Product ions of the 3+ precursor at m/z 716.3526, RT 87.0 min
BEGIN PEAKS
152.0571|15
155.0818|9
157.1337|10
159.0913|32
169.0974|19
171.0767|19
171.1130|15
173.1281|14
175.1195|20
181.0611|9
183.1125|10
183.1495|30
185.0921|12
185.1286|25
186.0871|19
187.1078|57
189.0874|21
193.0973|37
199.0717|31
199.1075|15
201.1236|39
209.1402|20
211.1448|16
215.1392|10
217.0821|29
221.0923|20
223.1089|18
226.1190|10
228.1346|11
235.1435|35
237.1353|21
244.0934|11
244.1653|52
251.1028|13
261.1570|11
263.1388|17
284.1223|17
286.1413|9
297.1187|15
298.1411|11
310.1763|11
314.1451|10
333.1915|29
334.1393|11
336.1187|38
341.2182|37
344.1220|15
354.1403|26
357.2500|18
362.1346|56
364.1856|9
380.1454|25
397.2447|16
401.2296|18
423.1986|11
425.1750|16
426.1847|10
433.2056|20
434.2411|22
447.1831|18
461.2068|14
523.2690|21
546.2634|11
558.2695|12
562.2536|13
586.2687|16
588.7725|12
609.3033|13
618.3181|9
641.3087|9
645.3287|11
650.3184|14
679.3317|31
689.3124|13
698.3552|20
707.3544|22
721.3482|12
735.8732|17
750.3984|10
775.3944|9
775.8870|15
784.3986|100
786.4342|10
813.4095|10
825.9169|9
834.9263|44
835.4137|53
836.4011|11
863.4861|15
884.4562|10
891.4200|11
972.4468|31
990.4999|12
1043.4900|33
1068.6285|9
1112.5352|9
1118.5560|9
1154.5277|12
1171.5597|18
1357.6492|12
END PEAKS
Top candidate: ESYVTPLK[Carboxymethyl]QAHNASETWK (favoured)
Measured neutral mass: 2146.036 Da
Peak identities: {"imm W": 159.0913, "a2": 189.0874, "b2-H2O": 199.0717, "b2": 217.0821, "y2": 333.1915, "b3-H2O": 362.1346, "YVT internal": 364.1856, "b3": 380.1454, "PLK[Carboxymethyl] internal": 397.2447, "y3": 434.2411, "b4-H2O": 461.2068, "y4-NH3": 546.2634, "b5-H2O": 562.2536, "y10²⁺": 586.2687, "y5": 650.3184, "y11²⁺": 679.3317, "y6": 721.3482, "y12²⁺": 735.8732, "y13-H2O²⁺": 775.3944, "y13-NH3²⁺": 775.8870, "y13²⁺": 784.3986, "y14-H2O²⁺": 825.9169, "y14²⁺": 834.9263, "y15²⁺": 884.4562, "y8": 972.4468, "y9": 1043.4900, "y10-NH3": 1154.5277, "y10": 1171.5597, "y11": 1357.6492}

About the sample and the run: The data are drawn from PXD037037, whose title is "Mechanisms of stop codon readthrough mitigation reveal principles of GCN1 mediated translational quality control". The study's record names Caenorhabditis elegans and Homo sapiens. Worm lysates were used for GFP-Trap or UV-crosslinked biotinylated-probe mRNA pull-down. Bound proteins were digested on-bead with the iST kit (trypsin) and measured label-free on a Q Exactive HF. Protease: trypsin. Instrument: Q Exactive HF; fragmentation: HCD.